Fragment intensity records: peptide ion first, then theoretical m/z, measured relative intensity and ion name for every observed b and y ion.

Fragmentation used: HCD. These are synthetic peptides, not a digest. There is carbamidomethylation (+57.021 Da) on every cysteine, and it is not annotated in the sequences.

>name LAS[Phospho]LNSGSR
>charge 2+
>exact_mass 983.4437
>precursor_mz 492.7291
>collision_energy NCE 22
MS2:
    175.1190: 4 = y(1)
    185.1284: 58 = b(2)
    262.1510: 3 = y(2)
    319.1725: 14 = y(3)
    352.1268: 19 = b(3)
    400.6685: 4 = y(7)^2
    406.2045: 35 = y(4)
    436.1871: 15 = y(8)^2
    520.2474: 84 = y(5)
    579.2538: 5 = b(5)
    633.3315: 24 = y(6)
    800.3298: 100 = y(7)
    871.3669: 26 = y(8)
//

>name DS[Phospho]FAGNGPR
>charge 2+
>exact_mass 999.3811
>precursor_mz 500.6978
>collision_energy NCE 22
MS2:
    175.1190: 1 = y(1)
    272.1717: 2 = y(2)
    283.0326: 5 = b(2)
    329.1932: 9 = y(3)
    359.6852: 3 = y(7)^2
    430.1010: 4 = b(3)
    443.1844: 17 = y(8)^2
    500.2576: 100 = y(5)
    571.2947: 39 = y(6)
    718.3631: 7 = y(7)
//

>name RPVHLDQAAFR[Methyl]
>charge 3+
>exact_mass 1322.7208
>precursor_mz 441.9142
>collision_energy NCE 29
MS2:
    189.1346: 17 = y(1)
    245.6479: 48 = b(4)^2
    254.1611: 5 = b(2)
    302.1899: 11 = b(5)^2
    336.2030: 11 = y(2)
    353.2296: 35 = b(3)
    359.7034: 78 = b(6)^2
    407.2401: 33 = y(3)
    423.7327: 27 = b(7)^2
    459.2512: 11 = b(8)^2
    478.2773: 49 = y(4)
    486.2565: 9 = y(8)^2
    490.2885: 100 = b(4)
    494.7698: 2 = b(9)^2
    584.3171: 5 = y(10)^2
    603.3726: 4 = b(5)
    606.3358: 46 = y(5)
    718.3995: 16 = b(6)
    721.3628: 61 = y(6)
    834.4468: 14 = y(7)
    846.4581: 2 = b(7)
//